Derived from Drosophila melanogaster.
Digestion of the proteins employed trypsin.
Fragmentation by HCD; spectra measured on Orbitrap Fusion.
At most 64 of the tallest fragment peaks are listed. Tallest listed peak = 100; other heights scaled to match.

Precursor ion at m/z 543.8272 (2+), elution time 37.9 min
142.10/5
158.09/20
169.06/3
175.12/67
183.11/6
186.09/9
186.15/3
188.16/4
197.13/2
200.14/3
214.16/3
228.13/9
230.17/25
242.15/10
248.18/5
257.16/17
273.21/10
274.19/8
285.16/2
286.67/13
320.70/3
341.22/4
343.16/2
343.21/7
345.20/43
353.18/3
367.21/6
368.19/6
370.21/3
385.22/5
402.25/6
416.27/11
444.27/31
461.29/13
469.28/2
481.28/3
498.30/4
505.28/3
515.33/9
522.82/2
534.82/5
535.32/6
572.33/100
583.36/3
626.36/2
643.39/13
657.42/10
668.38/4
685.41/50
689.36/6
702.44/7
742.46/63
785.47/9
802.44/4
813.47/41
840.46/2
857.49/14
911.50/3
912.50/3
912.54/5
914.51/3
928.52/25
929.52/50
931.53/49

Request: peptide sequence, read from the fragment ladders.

Neutral precursor mass: 1085.640 Da, from m/z 543.8272 at charge 2+.

y ions in order from the C-terminus, measured from water plus a proton (19.018):
y1 175.12: +156.10 = R
y2 274.19: +99.07 = V
y3 402.25: +128.06 = Q
y4 515.33: +113.08 = L/I
y5 643.39: +128.06 = Q
y6 742.46: +99.07 = V
Gap from the last y ion to MH+: 344.19 = D with the terminal +229.16

Reading from the N-terminal end, the b series starts at a proton (1.007):
b1 345.20: +344.19 = D with the terminal +229.16
b2 444.27: +99.07 = V
b3 572.33: +128.06 = Q
b4 685.41: +113.08 = L/I
b5 813.47: +128.06 = Q
b6 912.54: +99.07 = V
MH+ less water exceeds the last b ion by 156.10, corresponding to R

Answer: the peptide is [TMT6plex]-DVQLQVR, with calculated mass 1085.640 Da. The mass differences alone cannot distinguish L from I.

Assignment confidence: 0.99
Peak assignments:
572.33 b(3)
175.12 y(1)
742.46 y(6)
685.41 b(4)
345.20 b(1)
813.47 b(5)
444.27 b(2)
230.17 cleaved tag
158.09 y(1)-NH3
257.16 y(2)-NH3
643.39 y(5)
416.27 a(2)
657.42 a(4)
242.15 int. QL
515.33 y(4)
228.13 int. VQ
785.47 a(5)
274.19 y(2)
402.25 y(3)
535.32 p-NH3++
385.22 y(3)-NH3
534.82 p-H2O++
912.54 b(6)
341.22 int. VQL
668.38 b(4)-NH3
498.30 y(4)-NH3
200.14 int. VQ-CO
370.21 int. QLQ
214.16 int. QL-CO
469.28 int. VQLQ
626.36 y(5)-NH3